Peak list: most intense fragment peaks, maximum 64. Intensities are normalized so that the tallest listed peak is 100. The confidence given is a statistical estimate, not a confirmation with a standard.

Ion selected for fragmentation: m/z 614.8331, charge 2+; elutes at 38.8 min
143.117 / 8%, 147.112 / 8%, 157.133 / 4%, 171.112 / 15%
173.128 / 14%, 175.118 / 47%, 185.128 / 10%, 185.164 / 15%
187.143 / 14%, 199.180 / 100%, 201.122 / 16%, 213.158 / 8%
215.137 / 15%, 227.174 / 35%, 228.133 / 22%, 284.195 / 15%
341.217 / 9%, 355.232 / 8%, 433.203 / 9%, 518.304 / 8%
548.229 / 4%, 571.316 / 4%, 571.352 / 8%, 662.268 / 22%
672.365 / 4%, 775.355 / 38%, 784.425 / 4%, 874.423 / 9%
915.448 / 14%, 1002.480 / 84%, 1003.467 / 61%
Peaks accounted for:
199.180 a2
1002.480 y9
175.118 y1
775.355 y6
227.174 b2
662.268 y5
228.133 int(LN)
185.164 int(VL-CO)
284.195 b3
171.112 int(IG)
341.217 int(IGAV)
874.423 y7
433.203 y3
355.232 b4
213.158 int(VL)
143.117 int(IG-CO)
548.229 y4
Putative peptide: IIGAVLNDEQ[+0.9840]R
Conf.: secure, 98%
PTMs: deamidation on Q10
Molecular formula: C52H89N15O19
Precursor error: +4.7 ppm
Share of listed intensity explained: 71%
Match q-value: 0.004
Measured neutral mass: 1227.652 Da
Residues whose order the peaks leave open: E9-Q10

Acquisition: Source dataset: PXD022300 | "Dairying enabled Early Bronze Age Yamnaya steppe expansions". Digestion was done with trypsin. Instrument: Q Exactive HF.